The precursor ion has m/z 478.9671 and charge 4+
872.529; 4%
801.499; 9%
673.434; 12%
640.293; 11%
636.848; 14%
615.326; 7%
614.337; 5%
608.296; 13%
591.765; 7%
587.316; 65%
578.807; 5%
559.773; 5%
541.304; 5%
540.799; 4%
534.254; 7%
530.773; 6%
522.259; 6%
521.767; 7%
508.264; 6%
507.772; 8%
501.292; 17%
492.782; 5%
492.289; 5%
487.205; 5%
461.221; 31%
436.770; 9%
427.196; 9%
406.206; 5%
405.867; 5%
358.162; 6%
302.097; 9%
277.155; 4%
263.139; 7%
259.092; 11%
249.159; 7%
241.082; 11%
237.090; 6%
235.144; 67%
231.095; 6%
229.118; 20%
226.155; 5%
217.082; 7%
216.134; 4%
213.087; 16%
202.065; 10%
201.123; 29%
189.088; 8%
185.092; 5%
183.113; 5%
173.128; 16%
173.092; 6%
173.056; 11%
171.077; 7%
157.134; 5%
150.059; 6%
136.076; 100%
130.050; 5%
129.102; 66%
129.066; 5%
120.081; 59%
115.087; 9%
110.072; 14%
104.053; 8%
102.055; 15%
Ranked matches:
1. VEEEFPDLSKHNNHM(+15.99)A	very likely
Molecular formula: C81H121N23O29S | Intensity explained: 25% | Protein: creatine kinase (C7ASM1) | Observed mass: 1911.839 Da | Order not fixed by the main ion series: V1-E2, L8-H14, M15-A16
Peaks accounted for: y2 237.090; y9++ 534.254; y10++ 591.765; y11++ 640.293; y11+++ 427.196; b2 229.118; b3 358.162; b4 487.205; y2-CH4SO 173.092; y10-CH4SO++ 559.773; y11-CH4SO++ 608.296; a2 201.123; immonium E 102.055; immonium M 104.053; immonium H 110.072; immonium F 120.081

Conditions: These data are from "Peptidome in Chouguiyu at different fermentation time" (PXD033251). The sample comes from Siniperca chuatsi. Experimental condition: material: fermented fish (Chouguiyu); treatment: spontaneous fermentation; time: 8 days fermentation; extract: peptide extract (0.01 M HCl, ethanol deproteinised). The peptides went into the measurement without being digested by a protease. Fragment spectra were generated by HCD and measured on Q Exactive HF.